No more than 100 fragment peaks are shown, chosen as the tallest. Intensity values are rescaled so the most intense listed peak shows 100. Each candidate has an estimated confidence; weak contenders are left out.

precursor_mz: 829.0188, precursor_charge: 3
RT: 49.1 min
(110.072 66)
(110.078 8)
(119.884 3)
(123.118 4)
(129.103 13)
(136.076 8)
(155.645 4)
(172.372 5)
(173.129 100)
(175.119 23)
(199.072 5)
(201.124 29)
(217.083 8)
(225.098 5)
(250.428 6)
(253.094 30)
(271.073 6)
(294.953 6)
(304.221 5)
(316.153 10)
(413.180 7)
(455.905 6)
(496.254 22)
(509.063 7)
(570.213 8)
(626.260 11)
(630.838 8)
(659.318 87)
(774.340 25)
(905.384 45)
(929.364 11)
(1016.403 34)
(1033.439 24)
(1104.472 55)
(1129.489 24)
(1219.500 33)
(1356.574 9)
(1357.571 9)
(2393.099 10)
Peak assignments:
* 110.072 = imm(H)
* 136.076 = imm(Y)
* 173.129 = a2
* 175.119 = y1
* 199.072 = internal DT-18
* 201.124 = b2
* 217.083 = internal DT
* 225.098 = internal SH
* 253.094 = internal HD
* 316.153 = b3
* 496.254 = y4
* 659.318 = y5
* 774.340 = y6
* 905.384 = y7
* 1016.403 = b9
* 1033.439 = y8
* 1104.472 = y9
* 1129.489 = b10
* 1219.500 = y10
* 1356.574 = y11
* 1357.571 = y11 M+1
Possible sequences:
1. TVDTSHEDMIHDAQMDYYGTR, probability 0.99
Mods: none; Elemental formula: C103H153N29O39S2; Matched intensity: 83%; Cleavages seen: 12 of 20; Protein's organism: Homo sapiens

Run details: Source organism: Homo sapiens. These are HCD spectra.